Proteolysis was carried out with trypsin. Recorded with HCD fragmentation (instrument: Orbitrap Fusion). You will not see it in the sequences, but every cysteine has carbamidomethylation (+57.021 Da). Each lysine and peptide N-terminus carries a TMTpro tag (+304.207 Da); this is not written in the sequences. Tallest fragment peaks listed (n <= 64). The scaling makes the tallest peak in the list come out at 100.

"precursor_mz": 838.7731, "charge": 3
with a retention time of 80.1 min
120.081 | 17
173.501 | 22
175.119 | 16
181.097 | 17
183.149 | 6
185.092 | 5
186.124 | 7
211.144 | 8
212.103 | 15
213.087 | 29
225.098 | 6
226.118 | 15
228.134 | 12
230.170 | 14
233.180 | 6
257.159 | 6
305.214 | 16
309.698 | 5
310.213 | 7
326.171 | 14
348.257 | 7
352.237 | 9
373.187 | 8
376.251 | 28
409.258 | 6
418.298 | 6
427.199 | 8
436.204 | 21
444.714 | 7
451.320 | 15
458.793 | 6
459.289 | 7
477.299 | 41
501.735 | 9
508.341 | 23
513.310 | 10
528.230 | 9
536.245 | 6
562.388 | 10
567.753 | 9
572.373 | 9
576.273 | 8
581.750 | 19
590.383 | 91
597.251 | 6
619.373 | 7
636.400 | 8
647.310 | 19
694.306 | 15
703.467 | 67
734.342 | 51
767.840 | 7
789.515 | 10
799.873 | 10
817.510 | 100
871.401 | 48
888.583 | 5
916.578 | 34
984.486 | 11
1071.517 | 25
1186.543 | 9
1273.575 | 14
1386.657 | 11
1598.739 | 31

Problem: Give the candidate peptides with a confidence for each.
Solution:
1. ATLLNVPDLSDSIHSANASER (confidence 99%)

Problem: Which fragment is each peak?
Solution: 175.119 y(1), 185.092 PD-CO internal, 213.087 PD internal, 225.098 HS internal, 228.134 LN internal, 305.214 cleaved tag, 326.171 PDL internal, 348.257 a(1), 373.187 y(3)-H2O, 376.251 b(1), 427.199 y(8)-H2O^2, 436.204 y(8)^2, 459.289 b(2)-H2O, 477.299 b(2), 528.230 PDLSD internal, 562.388 a(3), 572.373 b(3)-H2O, 576.273 y(5), 590.383 b(3), 647.310 y(6), 703.467 b(4), 734.342 y(7), 789.515 a(5), 799.873 y(15)^2, 817.510 b(5), 871.401 y(8), 888.583 a(6), 916.578 b(6), 984.486 y(9), 1071.517 y(10), 1186.543 y(11), 1273.575 y(12), 1386.657 y(13), 1598.739 y(15)

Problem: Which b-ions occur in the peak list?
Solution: b1, b2, b3, b4, b5 and b6.

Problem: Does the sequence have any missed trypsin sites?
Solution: None.